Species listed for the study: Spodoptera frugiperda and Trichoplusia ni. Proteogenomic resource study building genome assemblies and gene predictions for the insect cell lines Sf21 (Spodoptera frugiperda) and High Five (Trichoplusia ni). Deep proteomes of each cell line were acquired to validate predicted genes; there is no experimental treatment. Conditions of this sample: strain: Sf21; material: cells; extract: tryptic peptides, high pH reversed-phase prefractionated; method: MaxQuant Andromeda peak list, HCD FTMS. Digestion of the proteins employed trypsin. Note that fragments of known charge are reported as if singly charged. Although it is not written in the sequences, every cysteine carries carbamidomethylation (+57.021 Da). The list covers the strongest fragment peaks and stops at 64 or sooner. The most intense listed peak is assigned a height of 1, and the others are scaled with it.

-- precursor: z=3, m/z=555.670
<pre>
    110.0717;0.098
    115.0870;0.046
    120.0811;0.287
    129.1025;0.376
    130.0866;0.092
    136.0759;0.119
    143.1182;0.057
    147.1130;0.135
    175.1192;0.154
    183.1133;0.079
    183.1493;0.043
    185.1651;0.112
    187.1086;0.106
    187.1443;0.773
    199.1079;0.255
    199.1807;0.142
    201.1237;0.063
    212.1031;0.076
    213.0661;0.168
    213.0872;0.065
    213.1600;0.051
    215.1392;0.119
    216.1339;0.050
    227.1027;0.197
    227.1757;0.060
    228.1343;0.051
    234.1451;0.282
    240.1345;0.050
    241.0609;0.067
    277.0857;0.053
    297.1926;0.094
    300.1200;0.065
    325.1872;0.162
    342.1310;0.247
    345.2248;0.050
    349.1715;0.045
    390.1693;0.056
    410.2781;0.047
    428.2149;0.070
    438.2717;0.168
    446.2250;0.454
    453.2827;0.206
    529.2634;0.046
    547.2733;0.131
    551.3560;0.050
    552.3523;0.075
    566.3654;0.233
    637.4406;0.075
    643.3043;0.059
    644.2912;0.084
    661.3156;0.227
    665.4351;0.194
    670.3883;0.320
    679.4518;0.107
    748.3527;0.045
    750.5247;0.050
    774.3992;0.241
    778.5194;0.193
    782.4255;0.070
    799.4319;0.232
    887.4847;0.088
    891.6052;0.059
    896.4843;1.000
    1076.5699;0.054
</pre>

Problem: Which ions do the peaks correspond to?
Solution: y1 at 147.1130 | y2 at 234.1451 | y3 at 349.1715 | y4 at 446.2250 | y5 at 547.2733 | y6 at 661.3156 | y7 at 774.3992 | y8 at 887.4847 | b2 at 213.1600 | b6 at 552.3523 | b7 at 665.4351 | b8 at 778.5194 | b9 at 891.6052 | y1-H2O at 129.1025 | y1-NH3 at 130.0866 | y2-H2O at 216.1339 | y4-H2O at 428.2149 | y5-H2O at 529.2634 | y6-H2O at 643.3043 | y6-NH3 at 644.2912 | b11-NH3++ at 551.3560 | a2 at 185.1651 | a7 at 637.4406 | a8 at 750.5247 | int PGG at 212.1031 | int GGI at 228.1343 | int PDS at 300.1200 | int PGGI at 325.1872 | int PGGIL at 438.2717

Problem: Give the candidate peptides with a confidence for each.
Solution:
* LVKPGGILIINTPDSK 99%